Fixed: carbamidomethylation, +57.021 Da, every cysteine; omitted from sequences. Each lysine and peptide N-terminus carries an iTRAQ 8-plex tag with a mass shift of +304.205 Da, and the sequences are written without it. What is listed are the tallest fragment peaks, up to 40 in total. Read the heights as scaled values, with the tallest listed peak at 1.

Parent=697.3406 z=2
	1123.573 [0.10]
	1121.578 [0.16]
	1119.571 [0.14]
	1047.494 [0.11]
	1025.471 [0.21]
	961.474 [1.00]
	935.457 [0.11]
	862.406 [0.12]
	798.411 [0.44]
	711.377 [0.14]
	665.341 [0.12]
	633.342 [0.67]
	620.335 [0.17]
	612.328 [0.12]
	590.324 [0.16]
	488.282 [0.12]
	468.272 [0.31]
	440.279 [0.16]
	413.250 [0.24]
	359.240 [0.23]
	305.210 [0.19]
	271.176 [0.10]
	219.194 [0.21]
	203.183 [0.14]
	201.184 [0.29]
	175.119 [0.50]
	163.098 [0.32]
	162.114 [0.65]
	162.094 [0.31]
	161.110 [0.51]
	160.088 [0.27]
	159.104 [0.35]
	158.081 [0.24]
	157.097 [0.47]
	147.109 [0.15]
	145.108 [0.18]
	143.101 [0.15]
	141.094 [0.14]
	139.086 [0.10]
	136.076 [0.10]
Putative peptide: YSGM(+15.99)M(+15.99)EAIR (confident, 99%)
Mods: oxidation on M4 and oxidation on M5 | Formula: C51[13C]7H96N15[15N]O19S2 | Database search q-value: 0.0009 | Observed mass: 1392.667 Da | Order not fixed by the main ion series: S2-G3, A7-I8
Fragment assignments:
Y immonium	136.076
y1	175.119
y2-NH3	271.176
cleaved tag	305.210
y3	359.240
a1	440.279
b1	468.272
y4	488.282
b3	612.328
p-CH4SO 2+	665.341
y8-CH4SO	862.406

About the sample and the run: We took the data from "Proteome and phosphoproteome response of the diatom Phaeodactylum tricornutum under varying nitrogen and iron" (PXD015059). Sample origin: Phaeodactylum tricornutum. Recorded for this sample: material: cells. Cleavage enzyme: trypsin. Analysis was carried out on LTQ Orbitrap Velos.